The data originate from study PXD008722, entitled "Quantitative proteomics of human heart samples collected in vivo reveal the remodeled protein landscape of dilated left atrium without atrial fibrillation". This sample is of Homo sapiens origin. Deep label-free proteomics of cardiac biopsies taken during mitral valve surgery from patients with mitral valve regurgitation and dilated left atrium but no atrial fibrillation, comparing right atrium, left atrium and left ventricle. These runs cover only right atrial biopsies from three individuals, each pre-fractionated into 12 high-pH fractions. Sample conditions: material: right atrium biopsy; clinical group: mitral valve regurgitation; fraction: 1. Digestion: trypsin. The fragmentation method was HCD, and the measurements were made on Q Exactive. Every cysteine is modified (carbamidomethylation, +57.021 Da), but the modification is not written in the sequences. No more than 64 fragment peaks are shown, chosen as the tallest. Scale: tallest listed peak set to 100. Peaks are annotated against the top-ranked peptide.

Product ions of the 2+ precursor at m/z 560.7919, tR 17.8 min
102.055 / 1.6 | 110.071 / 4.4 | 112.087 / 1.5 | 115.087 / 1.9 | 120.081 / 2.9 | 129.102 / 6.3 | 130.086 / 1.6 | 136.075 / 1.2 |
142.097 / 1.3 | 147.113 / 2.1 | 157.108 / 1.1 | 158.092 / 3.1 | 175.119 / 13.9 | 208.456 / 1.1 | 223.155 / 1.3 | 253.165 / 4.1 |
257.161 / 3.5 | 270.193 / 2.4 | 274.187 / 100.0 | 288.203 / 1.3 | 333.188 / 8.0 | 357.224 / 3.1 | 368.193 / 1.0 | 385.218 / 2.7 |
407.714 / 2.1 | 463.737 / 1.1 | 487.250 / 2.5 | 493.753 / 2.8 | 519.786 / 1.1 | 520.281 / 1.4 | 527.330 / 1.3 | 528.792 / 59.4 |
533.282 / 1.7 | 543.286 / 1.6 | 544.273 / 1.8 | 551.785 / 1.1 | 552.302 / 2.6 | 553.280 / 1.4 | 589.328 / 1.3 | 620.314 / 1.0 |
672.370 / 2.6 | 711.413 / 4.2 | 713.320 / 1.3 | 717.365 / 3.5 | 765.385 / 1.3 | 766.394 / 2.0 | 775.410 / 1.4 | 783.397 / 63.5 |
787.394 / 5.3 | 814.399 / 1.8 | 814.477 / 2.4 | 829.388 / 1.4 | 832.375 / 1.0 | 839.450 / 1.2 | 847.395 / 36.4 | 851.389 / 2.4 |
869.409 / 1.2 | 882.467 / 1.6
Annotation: 175.119 (y1) | 274.187 (y2) | 589.328 (y5) | 851.389 (y7) | 270.193 (b2) | 385.218 (b3) | 847.395 (b7) | 157.108 (y1-H2O) | 158.092 (y1-NH3) | 257.161 (y2-NH3) | 672.370 (y6-CH4SO) | 787.394 (y7-CH4SO) | 253.165 (b2-NH3) | 368.193 (b3-NH3) | 783.397 (b7-CH4SO) | 829.388 (b7-H2O) | 882.467 (b8-CH4SO) | 357.224 (a3) | 528.792 (parent-CH4SO++) | 551.785 (parent-H2O++) | 112.087 (immonium R-NH3)
Call: LRDM(+15.99)LSDVR
Conf.: 99%
Calculated monoisotopic mass: 1119.5706 Da
Matched intensity: 80%